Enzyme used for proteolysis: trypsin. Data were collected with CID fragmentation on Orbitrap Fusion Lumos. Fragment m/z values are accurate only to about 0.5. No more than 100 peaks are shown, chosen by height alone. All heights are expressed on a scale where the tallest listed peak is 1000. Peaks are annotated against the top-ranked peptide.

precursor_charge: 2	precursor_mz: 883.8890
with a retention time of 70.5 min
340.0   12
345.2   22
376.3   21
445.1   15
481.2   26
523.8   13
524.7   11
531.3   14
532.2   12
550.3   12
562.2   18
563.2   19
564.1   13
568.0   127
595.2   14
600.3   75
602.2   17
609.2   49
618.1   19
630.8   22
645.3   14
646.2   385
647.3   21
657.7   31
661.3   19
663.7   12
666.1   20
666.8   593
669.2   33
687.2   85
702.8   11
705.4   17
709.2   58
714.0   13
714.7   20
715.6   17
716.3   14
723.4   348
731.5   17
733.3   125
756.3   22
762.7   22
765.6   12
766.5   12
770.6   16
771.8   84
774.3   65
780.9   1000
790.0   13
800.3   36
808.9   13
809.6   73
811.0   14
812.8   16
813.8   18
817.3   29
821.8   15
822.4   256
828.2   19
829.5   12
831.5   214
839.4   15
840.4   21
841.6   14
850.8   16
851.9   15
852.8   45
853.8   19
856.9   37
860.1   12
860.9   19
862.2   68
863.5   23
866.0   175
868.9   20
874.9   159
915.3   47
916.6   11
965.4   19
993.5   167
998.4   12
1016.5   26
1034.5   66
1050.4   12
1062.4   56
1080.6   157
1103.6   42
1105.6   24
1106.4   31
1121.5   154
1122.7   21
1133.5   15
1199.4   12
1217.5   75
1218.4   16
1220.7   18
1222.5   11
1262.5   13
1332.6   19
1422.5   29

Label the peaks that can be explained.
687.2 is y6, 774.3 is y7, 1034.5 is y9, 1121.5 is y10, 1422.5 is y12, 345.2 is b1, 646.2 is b3, 733.3 is b4, 993.5 is b6, 1080.6 is b7, 1217.5 is b8, 666.8 is b9^2+, 723.4 is b10^2+, 780.9 is b11^2+, 831.5 is b12^2+, 669.2 is y6-H2O, 756.3 is y7-H2O, 1016.5 is y9-H2O, 1062.4 is b7-H2O, 771.8 is b11-H2O^2+, 822.4 is b12-H2O^2+, 874.9 is precursor-H2O^2+, 647.3 is b3 isotope

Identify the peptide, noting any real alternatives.
(+229.16)-DWDSPYSHDLDTS
Posterior probability: 0.99